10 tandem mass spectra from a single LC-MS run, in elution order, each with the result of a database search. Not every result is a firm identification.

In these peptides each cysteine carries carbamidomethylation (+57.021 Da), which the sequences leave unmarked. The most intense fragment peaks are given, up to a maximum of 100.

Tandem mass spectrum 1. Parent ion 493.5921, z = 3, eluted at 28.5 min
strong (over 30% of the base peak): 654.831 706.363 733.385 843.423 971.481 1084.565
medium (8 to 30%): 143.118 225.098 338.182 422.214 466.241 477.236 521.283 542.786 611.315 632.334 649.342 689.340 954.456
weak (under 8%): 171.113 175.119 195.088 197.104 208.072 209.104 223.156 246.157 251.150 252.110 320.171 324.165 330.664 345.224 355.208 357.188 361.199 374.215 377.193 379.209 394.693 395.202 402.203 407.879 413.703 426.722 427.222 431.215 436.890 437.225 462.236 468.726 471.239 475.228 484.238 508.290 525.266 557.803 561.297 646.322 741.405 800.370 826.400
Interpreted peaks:
175.119 → y1
246.157 → y2
374.215 → y3
521.283 → y4
649.342 → y5
706.363 → y6
843.423 → y7
422.214 → y7^2+
971.481 → y8
1084.565 → y9
542.786 → y9^2+
611.315 → y10^2+
407.879 → y10^3+
654.831 → y11^2+
436.890 → y11^3+
171.113 → b2
395.202 → b4
508.290 → b5
357.188 → y3-17
689.340 → y6-17
826.400 → y7-17
413.703 → y7-17^2+
954.456 → y8-17
646.322 → y11-17^2+
377.193 → b4-18
143.118 → a2
195.088 → int HG
197.104 → int SH-28
223.156 → int HL-28
225.098 → int SH
251.150 → int HL
320.171 → int SHL-18
324.165 → int VSH
338.182 → int SHL
379.209 → int HLQ
466.241 → int SHLQ
475.228 → int QFQA
437.225 → y11^3+ iso1
Interpretation: AVSHLQHGQFQAR [firm, 99%]
Theoretical neutral mass: 1477.7538 Da
Cleavages seen: 11 of 12

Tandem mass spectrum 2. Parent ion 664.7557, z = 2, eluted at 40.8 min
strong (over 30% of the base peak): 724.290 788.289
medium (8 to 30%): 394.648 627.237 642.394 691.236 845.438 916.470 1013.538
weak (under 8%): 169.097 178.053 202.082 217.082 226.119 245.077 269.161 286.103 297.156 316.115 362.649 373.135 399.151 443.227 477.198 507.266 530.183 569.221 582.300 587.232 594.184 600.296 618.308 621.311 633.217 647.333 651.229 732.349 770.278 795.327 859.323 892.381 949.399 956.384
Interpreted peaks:
594.184 → y4
691.236 → y5
788.289 → y6
394.648 → y6^2+
859.323 → y7
956.384 → y8
245.077 → b2
316.115 → b3
373.135 → b4
530.183 → y4-64
627.237 → y5-64
724.290 → y6-64
362.649 → y6-64^2+
795.327 → y7-64
892.381 → y8-64
949.399 → y9-64
217.082 → a2
169.097 → int PA
226.119 → int AGP
297.156 → int AGPA
633.217 → int PPCMM[Oxidation]
Interpretation: DEAGPAPPCMM[Oxidation]H [tentative, 50%]; DEAGPAPPCM[Oxidation]MH [tentative, 45%]

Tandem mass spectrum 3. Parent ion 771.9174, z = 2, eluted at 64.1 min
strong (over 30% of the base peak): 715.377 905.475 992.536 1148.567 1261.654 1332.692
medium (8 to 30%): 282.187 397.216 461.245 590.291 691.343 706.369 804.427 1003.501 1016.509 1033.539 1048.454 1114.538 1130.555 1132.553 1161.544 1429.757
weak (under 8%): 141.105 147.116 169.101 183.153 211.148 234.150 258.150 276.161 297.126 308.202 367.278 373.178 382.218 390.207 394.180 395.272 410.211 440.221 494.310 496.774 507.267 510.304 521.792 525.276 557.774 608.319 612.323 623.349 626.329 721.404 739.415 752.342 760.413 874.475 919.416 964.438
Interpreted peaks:
147.116 → y1
276.161 → y2
390.207 → y3
461.245 → y4
590.291 → y5
691.343 → y6
804.427 → y7
905.475 → y8
1033.539 → y9
1148.567 → y10
1261.654 → y11
1332.692 → y12
1429.757 → y13
715.377 → y13^2+
211.148 → b2
282.187 → b3
395.272 → b4
510.304 → b5
739.415 → b7
258.150 → y2-18
373.178 → y3-17
1016.509 → y9-17
1130.555 → y10-18
706.369 → y13-18^2+
721.404 → b7-18
183.153 → a2
367.278 → a4
141.105 → int PA-28
169.101 → int PA
397.216 → int PAIN[Deamidated]
525.276 → int PAIN[Deamidated]Q
626.329 → int PAIN[Deamidated]QT
Interpretation: IPAIN[Deamidated]QTITEANEK [good, 90%]
Theoretical neutral mass: 1541.7937 Da
Cleavages seen: 13 of 13

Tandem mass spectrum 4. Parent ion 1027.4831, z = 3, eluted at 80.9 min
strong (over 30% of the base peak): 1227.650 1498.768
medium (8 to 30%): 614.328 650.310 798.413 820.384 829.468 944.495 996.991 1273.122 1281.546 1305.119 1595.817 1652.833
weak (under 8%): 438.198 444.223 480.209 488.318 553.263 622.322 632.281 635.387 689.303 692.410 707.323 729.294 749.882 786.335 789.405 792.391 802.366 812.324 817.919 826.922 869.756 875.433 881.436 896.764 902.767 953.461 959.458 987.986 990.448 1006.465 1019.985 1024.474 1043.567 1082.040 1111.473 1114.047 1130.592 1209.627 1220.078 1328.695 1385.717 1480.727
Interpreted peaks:
488.318 → y4
635.387 → y5
692.410 → y6
829.468 → y7
944.495 → y8
1043.567 → y9
1130.592 → y10
1227.650 → y11
614.328 → y11^2+
1328.695 → y12
1385.717 → y13
1498.768 → y14
749.882 → y14^2+
1595.817 → y15
798.413 → y15^2+
1652.833 → y16
826.922 → y16^2+
1114.047 → y22^2+
1220.078 → y24^2+
1305.119 → y26^2+
959.458 → y29^3+
1024.474 → b11
1209.627 → y11-18
789.405 → y15-18^2+
817.919 → y16-18^2+
1019.985 → y20-18^2+
1082.040 → y22-64^2+
1273.122 → y26-64^2+
1006.465 → b11-18
438.198 → int P[Oxidation]GPP[Oxidation]G
480.209 → int PP[Oxidation]GPD
553.263 → int P[Oxidation]GPDGL
Interpretation: GFP[Oxidation]GPP[Oxidation]GPDGLP[Oxidation]GSM[Oxidation]GPP[Oxidation]GTPSVDHGFLVTR [fair, 75%]; something else [speculative, 25%]

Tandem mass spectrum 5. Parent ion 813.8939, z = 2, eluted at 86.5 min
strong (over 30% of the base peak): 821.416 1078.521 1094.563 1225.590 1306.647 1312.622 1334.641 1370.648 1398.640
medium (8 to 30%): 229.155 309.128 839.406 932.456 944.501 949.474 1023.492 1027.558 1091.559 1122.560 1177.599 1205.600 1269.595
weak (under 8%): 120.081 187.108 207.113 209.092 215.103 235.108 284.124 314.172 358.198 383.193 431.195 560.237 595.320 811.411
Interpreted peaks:
229.155 → y2
358.198 → y3
1091.559 → y9
187.108 → b2
839.406 → b7
1023.492 → b9
1122.560 → b10
1269.595 → b11
1398.640 → b12
1027.558 → y9-64
284.124 → b3-18
1205.600 → b11-64
1334.641 → b12-64
811.411 → a7
1094.563 → a10
1370.648 → a12
431.195 → int PSVM[Oxidation]
560.237 → int PSVM[Oxidation]E
120.081 → immonium F
Interpretation: VSDSFFRPSVM[Oxidation]EPI [firm, 99%]
Theoretical neutral mass: 1625.7759 Da
Cleavages seen: 7 of 13

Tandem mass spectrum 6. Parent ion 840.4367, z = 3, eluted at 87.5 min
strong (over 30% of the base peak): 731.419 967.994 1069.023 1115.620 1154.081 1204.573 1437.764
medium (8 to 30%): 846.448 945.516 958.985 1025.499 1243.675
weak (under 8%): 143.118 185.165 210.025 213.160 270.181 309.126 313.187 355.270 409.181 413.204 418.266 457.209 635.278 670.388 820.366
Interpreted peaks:
731.419 → y6
846.448 → y7
945.516 → y8
1115.620 → y10
1243.675 → y11
1437.764 → y13
967.994 → y18^2+
1025.499 → y19^2+
1069.023 → y20^2+
1154.081 → y22^2+
213.160 → b2
270.181 → b3
958.985 → y18-18^2+
185.165 → a2
413.204 → int ISDP
Interpretation: LVGISDPNSQAGHQGLVDPIQFAR [good, 90%]
Theoretical neutral mass: 2518.2928 Da
Cleavages seen: 11 of 23

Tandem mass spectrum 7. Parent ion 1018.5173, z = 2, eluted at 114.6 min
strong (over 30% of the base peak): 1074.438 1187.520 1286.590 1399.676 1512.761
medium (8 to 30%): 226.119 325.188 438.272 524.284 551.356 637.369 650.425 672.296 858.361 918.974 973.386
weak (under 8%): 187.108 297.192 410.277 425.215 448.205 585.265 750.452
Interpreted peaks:
448.205 → y4
585.265 → y5
672.296 → y6
858.361 → y8
973.386 → y9
1074.438 → y10
1187.520 → y11
1286.590 → y12
1399.676 → y13
1512.761 → y14
918.974 → y17^2+
425.215 → b4
524.284 → b5
637.369 → b6
750.452 → b7
226.119 → int PQ
325.188 → int VPQ
438.272 → int PQVL
551.356 → int PQVLI
650.425 → int PQVLIV
Interpretation: [Carbamyl]-GVPQVLIVITDGESHDADK [tentative, 50%]; something else [tentative, 50%]

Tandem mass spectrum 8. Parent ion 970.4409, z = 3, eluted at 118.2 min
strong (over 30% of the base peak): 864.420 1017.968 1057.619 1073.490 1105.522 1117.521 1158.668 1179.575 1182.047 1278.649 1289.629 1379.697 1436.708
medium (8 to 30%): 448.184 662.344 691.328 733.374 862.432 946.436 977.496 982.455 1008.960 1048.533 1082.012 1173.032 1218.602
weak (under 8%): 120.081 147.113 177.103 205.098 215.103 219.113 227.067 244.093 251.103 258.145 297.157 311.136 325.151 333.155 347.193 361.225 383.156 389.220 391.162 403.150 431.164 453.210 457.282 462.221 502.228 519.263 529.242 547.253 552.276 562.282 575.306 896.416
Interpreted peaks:
147.113 → y1
347.193 → y3
462.221 → y4
575.306 → y5
662.344 → y6
733.374 → y7
864.420 → y8
977.496 → y9
1048.533 → y10
1179.575 → y11
1278.649 → y12
1379.697 → y13
896.416 → y16^2+
982.455 → y18^2+
1017.968 → y19^2+
1082.012 → y20^2+
1117.521 → y21^2+
1182.047 → y22^2+
205.098 → b2
333.155 → b3
448.184 → b4
547.253 → b5
946.436 → b9
258.145 → y2-18
1008.960 → y19-18^2+
1073.490 → y20-17^2+
1173.032 → y22-18^2+
431.164 → b4-17
529.242 → b5-18
177.103 → a2
519.263 → a5
215.103 → int DV
244.093 → int QD
391.162 → int FQD
453.210 → int N[Deamidated]HTV
120.081 → immonium F
Interpretation: GFQDVEAQAATCN[Deamidated]HTVMALMASLDAEK [good, 95%]
Theoretical neutral mass: 2908.3041 Da
Cleavages seen: 21 of 26

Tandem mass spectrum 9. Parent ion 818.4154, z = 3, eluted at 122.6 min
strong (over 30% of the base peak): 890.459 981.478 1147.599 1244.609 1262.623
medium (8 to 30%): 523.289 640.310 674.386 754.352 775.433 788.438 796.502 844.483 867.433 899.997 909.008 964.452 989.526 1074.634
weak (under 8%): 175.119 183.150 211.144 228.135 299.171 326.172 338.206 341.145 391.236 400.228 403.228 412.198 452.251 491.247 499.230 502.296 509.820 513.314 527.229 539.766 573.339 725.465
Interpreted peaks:
175.119 → y1
403.228 → y3
502.296 → y4
573.339 → y5
674.386 → y6
775.433 → y7
890.459 → y8
989.526 → y9
1147.599 → y11
1262.623 → y12
341.145 → b4
527.229 → b5
640.310 → b6
754.352 → b7
867.433 → b8
981.478 → b9
1244.609 → y12-18
964.452 → b9-17
499.230 → a5
183.150 → int PI-28
211.144 → int PI
228.135 → int LN
326.172 → int PIN[Deamidated]
412.198 → int PAGW
Interpretation: DPAGWLNINPIN[Deamidated]GTVDTTAVLDR [good, 90%]
Theoretical neutral mass: 2452.2234 Da
Cleavages seen: 16 of 22

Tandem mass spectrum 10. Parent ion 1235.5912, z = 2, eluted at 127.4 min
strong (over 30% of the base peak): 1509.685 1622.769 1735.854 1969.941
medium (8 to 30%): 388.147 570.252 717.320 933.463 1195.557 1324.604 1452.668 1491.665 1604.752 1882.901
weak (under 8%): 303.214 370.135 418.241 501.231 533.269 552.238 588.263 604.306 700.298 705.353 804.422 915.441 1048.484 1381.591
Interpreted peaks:
303.214 → y2
418.241 → y3
533.269 → y4
604.306 → y5
705.353 → y6
804.422 → y7
933.463 → y8
1048.484 → y9
1195.557 → y10
1324.604 → y11
1452.668 → y12
1509.685 → y13
1622.769 → y14
1735.854 → y15
1969.941 → y17
388.147 → b3
501.231 → b4
588.263 → b5
1491.665 → y13-18
1604.752 → y14-18
370.135 → b3-18
570.252 → b5-18
717.320 → b6-18
Interpretation: [Carbamyl]-NTEISFILGQEFDEVTADDRK [good, 85%]; something else [speculative, 15%]
Theoretical neutral mass: 2469.1660 Da
Cleavages seen: 17 of 20

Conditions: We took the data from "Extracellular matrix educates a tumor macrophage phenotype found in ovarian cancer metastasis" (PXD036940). Taxonomy: Homo sapiens. Conditions of this sample: clinical group: ovarian cancer metastasis; extract: ECM enrichment, urea solubilization, trypsin digest. Enzyme used for proteolysis: trypsin. Spectrometer: Q Exactive.